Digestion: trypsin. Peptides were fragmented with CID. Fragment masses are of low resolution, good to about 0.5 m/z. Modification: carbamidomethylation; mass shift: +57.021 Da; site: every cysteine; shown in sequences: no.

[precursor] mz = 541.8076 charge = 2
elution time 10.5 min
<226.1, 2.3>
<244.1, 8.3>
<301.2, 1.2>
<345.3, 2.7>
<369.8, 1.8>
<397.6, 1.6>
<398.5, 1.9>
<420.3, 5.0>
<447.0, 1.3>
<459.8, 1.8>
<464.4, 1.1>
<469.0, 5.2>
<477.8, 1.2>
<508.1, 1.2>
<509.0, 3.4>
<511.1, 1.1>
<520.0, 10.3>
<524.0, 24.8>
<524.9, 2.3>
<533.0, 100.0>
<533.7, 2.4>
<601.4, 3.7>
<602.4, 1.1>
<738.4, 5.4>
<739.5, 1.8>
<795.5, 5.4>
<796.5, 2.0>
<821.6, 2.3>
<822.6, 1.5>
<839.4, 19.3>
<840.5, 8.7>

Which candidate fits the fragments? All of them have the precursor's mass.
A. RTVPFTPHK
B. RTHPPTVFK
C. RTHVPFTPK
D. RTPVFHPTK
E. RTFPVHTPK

E, sequence RTFPVHTPK. The counts of b and y ions that match are 3 for A, 2 for B, 7 for C, 6 for D and 9 for E.

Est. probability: 95%
Peak assignments:
244.1: y(2)
345.3: y(3)
601.4: b(5)
738.4: b(6)
839.4: b(7)
420.3: b(7)^2
226.1: y(2)-H2O
821.6: b(7)-H2O
533.0: prec-H2O^2
602.4: b(5) 13C
739.5: b(6) 13C
822.6: b(7)-H2O 13C
840.5: b(7) 13C